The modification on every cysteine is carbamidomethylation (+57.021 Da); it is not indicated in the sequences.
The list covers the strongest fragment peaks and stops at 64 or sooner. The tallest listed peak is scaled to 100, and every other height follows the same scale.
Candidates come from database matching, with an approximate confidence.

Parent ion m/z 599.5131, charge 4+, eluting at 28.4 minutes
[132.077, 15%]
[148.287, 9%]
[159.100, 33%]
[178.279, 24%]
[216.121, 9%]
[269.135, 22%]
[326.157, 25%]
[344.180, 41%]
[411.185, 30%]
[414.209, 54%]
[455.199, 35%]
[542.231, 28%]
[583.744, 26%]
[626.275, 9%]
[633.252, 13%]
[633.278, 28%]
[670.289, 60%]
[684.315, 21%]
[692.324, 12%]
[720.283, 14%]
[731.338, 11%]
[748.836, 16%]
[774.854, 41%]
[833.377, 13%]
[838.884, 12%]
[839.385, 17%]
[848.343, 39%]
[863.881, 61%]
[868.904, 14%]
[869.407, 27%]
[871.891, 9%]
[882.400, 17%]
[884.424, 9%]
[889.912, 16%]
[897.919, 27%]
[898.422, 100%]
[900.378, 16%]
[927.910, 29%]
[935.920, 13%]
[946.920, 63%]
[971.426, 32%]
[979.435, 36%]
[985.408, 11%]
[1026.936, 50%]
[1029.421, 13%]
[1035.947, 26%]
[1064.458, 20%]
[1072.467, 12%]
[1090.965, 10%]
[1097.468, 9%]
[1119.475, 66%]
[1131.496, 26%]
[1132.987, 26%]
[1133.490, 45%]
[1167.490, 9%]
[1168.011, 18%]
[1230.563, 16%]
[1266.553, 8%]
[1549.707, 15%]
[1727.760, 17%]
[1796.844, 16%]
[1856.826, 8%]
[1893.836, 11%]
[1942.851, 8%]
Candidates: {"NHGESQETEHVVPSQSECQGR": "99%"}
Theoretical neutral mass: 2394.0255 Da
Mass error: -0.9 ppm
Matched intensity: 67%
Backbone bonds with an ion: 18 of 20
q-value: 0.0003
Order taken from the database: E7-T8, V12-P13
Fragment annotation:
132.077: c1
159.100: z1
216.121: z2
269.135: c2
326.157: c3
344.180: z3
455.199: c4
542.231: c5
583.744: c10 2+
633.252: z5
633.278: c11 2+
670.289: c6
684.315: z12 2+
720.283: z6
731.338: c13 2+
748.836: z13 2+
774.854: c14 2+
838.884: c15 2+
839.385: c15 2+ M+1
848.343: z7
863.881: z15 2+
882.400: c16 2+
900.378: c8
927.910: z16 2+
946.920: c17 2+
971.426: z17 2+
1026.936: c18 2+
1029.421: c9
1035.947: z18 2+
1064.458: z19 2+
1090.965: c19 2+
1119.475: c20 2+
1131.496: z10
1132.987: z20 2+
1133.490: z20 2+ M+1
1230.563: z11
1727.760: z15+H
1942.851: z17+H

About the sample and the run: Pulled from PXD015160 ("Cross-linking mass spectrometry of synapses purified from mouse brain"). Organism(s): Mus musculus. Sample conditions: material: hippocampal synaptosomes; treatment: DSSO cross-linking. Digestion enzyme: trypsin. Instrument used: LTQ Orbitrap. Fragmentation used: ETD.